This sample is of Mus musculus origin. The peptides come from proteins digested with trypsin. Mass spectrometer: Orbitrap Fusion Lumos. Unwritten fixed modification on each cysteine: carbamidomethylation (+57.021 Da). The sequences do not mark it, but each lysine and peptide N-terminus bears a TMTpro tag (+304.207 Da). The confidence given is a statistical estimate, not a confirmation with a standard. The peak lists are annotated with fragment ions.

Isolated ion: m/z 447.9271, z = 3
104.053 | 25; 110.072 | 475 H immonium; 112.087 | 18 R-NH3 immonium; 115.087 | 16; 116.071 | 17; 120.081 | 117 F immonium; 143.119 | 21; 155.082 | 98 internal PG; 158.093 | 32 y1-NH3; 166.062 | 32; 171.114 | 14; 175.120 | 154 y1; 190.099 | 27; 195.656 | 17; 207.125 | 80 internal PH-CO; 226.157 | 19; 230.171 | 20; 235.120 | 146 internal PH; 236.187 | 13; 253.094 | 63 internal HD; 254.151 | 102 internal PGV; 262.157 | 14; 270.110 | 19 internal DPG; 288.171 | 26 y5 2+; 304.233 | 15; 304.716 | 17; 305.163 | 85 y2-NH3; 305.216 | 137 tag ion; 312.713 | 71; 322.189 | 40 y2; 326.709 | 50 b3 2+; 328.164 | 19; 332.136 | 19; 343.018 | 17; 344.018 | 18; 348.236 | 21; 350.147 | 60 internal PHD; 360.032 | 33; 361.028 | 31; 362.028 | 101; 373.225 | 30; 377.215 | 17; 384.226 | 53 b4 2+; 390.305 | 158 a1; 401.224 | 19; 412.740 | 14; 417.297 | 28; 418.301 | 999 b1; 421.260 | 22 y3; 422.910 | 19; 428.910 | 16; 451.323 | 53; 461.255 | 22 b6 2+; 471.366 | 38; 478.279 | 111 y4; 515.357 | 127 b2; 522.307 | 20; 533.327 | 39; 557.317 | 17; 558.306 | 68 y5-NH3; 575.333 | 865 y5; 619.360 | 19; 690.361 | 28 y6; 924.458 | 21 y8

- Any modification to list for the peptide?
  No.

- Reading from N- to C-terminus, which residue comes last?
  It is arginine (R).

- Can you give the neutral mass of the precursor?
  1340.759 Da, from (m/z − 1.00728) × 3.

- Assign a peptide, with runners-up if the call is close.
  LPHDPGVFR - secure, 99%

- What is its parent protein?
  ETS domain-containing transcription factor ERF (Erf, P70459), residues 225 to 233.

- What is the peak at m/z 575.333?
  For m/z 575.333, the assignment is y5: the last 5 residues (PGVFR), charge 1+.

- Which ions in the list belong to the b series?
  b1, b2, b3, b4 and b6.

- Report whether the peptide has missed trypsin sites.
  Missed cleavages: none.